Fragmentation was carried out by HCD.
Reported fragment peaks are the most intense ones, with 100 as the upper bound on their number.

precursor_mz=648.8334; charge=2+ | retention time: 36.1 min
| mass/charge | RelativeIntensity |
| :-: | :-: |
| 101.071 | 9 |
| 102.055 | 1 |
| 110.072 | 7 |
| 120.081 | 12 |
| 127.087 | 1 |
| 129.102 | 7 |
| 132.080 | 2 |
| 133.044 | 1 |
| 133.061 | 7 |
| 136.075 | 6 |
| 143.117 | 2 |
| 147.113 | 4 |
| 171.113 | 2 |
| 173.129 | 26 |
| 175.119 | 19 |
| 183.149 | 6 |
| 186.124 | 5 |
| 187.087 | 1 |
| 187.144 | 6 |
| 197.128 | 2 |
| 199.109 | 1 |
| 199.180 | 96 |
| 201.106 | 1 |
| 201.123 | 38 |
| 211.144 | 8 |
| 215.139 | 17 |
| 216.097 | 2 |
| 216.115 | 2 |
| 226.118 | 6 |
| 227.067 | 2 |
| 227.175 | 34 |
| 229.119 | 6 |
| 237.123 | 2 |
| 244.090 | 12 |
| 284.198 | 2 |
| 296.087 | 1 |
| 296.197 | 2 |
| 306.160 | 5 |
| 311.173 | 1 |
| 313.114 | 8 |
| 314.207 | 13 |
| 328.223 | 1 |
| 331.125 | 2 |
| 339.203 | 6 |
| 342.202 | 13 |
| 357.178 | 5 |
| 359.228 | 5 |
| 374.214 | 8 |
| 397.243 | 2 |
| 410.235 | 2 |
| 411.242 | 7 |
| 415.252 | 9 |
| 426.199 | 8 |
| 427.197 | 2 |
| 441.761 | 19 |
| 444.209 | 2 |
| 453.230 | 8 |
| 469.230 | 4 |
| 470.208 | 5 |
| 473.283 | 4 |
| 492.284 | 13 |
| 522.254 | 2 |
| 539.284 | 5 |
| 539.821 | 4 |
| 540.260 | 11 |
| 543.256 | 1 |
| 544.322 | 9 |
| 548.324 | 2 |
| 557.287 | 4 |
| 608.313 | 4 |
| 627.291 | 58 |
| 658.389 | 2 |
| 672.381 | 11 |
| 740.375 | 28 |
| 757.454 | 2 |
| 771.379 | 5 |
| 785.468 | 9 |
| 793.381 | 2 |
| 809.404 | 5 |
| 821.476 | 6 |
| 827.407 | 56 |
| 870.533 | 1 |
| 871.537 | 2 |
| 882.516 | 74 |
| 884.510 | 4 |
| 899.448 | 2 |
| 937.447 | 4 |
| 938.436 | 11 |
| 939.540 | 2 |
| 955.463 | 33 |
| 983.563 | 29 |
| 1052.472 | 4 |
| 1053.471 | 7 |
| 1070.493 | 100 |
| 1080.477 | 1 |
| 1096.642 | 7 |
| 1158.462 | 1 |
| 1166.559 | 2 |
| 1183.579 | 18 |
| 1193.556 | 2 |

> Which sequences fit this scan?
ILDQSISSFMR
ID confidence: 0.99

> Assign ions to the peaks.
{"y9": 1070.493, "a2": 199.180, "y5": 627.291, "y7": 827.407, "b2": 227.175, "y8": 955.463, "y6": 740.375, "y1": 175.119, "y10": 1183.579, "b3": 342.202, "a3": 314.207, "imm. F": 120.081, "internal DQ": 244.090, "y8-NH3": 938.436, "y4": 540.260, "imm. Q": 101.071, "internal DQS-H2O": 313.114, "y3": 453.230, "y9-NH3": 1053.471, "internal LD": 229.119, "internal LDQ": 357.178, "y2": 306.160, "b5-H2O": 539.284, "y7-H2O": 809.404, "y8-H2O 2+": 469.230, "y8-H2O": 937.447, "b5": 557.287, "y4-H2O": 522.254, "internal QS": 216.097, "y10-NH3": 1166.559, "internal LDQS": 444.209, "internal DQS": 331.125}
Looks chimeric with: SLITPLQAVAQR (2+), giving b2 201.123, y3 374.214, b4 415.252, y4 473.283, y5 544.322, y6 672.381, y7 785.468, y8 882.516, y9 983.563, y10 1096.642